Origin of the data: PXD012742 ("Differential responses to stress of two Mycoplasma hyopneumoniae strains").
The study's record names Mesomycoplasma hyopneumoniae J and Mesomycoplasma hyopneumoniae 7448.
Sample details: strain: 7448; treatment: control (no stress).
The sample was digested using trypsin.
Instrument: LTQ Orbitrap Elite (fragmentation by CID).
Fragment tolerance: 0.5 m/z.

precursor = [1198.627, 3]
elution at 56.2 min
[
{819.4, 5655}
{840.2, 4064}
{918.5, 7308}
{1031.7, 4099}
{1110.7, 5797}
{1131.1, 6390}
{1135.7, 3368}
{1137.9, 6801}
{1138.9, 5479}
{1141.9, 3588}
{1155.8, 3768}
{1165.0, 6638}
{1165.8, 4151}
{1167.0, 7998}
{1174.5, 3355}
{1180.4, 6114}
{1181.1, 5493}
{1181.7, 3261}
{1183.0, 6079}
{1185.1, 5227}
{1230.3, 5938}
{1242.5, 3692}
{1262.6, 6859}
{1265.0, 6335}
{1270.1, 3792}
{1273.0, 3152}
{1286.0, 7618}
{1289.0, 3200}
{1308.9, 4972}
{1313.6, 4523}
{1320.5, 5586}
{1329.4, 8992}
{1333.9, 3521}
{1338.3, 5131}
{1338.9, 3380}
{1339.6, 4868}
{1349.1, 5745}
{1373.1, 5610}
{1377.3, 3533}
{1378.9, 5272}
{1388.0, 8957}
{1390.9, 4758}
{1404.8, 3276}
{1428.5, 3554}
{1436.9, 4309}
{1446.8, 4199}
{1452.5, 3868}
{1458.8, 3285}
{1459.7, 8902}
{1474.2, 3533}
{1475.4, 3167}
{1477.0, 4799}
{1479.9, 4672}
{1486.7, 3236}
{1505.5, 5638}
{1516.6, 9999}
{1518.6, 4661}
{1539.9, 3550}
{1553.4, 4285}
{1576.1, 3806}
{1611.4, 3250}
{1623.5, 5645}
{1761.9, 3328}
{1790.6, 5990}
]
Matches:
1. EILDSRGNPTIQVDVYTLAGGFGSAIVPSGASTGSR via the M+1 peak, probability 0.25
2. EILDSRGN(deam)PTIQVDVYTLAGGFGSAIVPSGASTGSR, probability 0.15
3. EILDSRGNPTIQ(deam)VDVYTLAGGFGSAIVPSGASTGSR, probability 0.10
4. none of these, probability 0.50
Precursor neutral mass: 3592.859 Da (M+1 peak)
Ion assignments, taking the likeliest candidate: 819.4 y9+; 918.5 y10+; 1031.7 y11+; 1338.3 b26++; 1388.0 b27++; 1479.9 b29++; 1518.6 y31++